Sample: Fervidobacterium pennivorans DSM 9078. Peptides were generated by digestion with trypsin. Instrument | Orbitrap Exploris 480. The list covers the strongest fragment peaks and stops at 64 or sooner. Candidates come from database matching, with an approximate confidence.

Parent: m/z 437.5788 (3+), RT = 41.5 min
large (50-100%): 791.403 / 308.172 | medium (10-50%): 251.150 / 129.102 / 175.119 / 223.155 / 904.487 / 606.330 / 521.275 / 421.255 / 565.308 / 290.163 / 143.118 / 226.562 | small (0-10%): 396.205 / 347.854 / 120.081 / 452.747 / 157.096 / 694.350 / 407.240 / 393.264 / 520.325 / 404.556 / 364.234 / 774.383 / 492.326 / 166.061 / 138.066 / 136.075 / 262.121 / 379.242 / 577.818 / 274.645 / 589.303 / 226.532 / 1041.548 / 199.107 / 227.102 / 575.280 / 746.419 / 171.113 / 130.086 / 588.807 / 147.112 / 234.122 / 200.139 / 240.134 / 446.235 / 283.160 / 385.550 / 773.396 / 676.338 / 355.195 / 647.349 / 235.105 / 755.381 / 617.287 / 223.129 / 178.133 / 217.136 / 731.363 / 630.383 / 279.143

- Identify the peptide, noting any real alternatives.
  VGIHLPEKFDR
How sure: 0.99

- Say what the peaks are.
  {"120.081": "immonium F", "129.102": "a2", "143.118": "internal-GI-CO", "157.096": "b2", "171.113": "internal-GI", "175.119": "y1", "199.107": "internal-PE-CO", "223.155": "internal-IH-CO", "227.102": "internal-PE", "251.150": "internal-IH", "274.645": "y4-NH3²⁺", "283.160": "y4²⁺", "308.172": "internal-GIH", "347.854": "y8³⁺", "355.195": "internal-PEK", "364.234": "internal-IHL", "379.242": "a4", "385.550": "y9³⁺", "396.205": "y6²⁺", "404.556": "y10³⁺", "407.240": "b4", "421.255": "internal-GIHL", "452.747": "y7²⁺", "492.326": "a5", "520.325": "b5", "521.275": "y8²⁺", "565.308": "y4", "577.818": "y9²⁺", "606.330": "y10²⁺", "676.338": "y5-H2O", "694.350": "y5", "746.419": "b7", "773.396": "y6-H2O", "774.383": "y6-NH3", "791.403": "y6", "904.487": "y7", "1041.548": "y8"}